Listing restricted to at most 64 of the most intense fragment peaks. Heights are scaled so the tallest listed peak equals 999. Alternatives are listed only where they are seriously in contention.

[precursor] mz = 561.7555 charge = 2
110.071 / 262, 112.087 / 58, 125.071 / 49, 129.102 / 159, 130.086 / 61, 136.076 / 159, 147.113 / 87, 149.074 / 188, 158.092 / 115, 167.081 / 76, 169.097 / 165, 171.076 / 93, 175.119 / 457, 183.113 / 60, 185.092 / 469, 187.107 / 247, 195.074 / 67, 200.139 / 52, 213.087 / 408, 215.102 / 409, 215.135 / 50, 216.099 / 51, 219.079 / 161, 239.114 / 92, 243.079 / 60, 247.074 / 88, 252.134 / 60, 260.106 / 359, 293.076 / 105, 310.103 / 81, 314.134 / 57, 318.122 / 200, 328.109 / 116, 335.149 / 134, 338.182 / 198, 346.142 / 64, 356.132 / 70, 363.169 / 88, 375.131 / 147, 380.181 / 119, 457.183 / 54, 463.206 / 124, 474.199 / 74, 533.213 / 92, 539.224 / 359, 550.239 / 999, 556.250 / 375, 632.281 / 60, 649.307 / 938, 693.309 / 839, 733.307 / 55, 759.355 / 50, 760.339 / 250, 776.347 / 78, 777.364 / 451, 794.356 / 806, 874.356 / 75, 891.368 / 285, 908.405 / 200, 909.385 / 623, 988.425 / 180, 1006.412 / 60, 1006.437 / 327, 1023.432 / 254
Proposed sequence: VDMQVSQC(+57.02)R
Estimated probability: 99%
Molecular formula: C43H75N15O16S2; Theoretical neutral mass: 1121.4958 Da; Error: +0.6 ppm; Matched intensity: 45%; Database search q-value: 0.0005; Order not fixed by the main ion series: none
Peaks accounted for:
m/z 175.12: y_1+
m/z 335.15: y_2+
m/z 463.21: y_3+
m/z 550.24: y_4+
m/z 649.31: y_5+
m/z 777.36: y_6+
m/z 908.41: y_7+
m/z 1023.43: y_8+
m/z 215.10: b_2+
m/z 346.14: b_3+
m/z 474.20: b_4+
m/z 158.09: y_1-NH3+
m/z 318.12: y_2-NH3+
m/z 533.21: y_4-NH3+
m/z 632.28: y_5-NH3+
m/z 759.36: y_6-H2O+
m/z 760.34: y_6-NH3+
m/z 380.18: y_6-H2O++
m/z 1006.41: y_8-NH3+
m/z 187.11: a_2+
m/z 216.10: int SQ
m/z 219.08: int DM-CO
m/z 247.07: int DM
m/z 260.11: int MQ
m/z 375.13: int DMQ
m/z 112.09: imm(R-NH3)

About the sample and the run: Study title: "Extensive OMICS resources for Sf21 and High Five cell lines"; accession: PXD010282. Species in the dataset: Spodoptera frugiperda and Trichoplusia ni. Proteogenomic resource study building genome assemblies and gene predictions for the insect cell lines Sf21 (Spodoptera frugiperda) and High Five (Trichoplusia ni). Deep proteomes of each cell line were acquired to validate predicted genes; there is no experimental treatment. The sample: strain: Sf21; material: cells; extract: tryptic peptides, high pH reversed-phase prefractionated; method: MaxQuant Andromeda peak list, HCD FTMS. Digest: trypsin. Where isotope peaks gave a fragment's charge, it was converted to its singly charged m/z.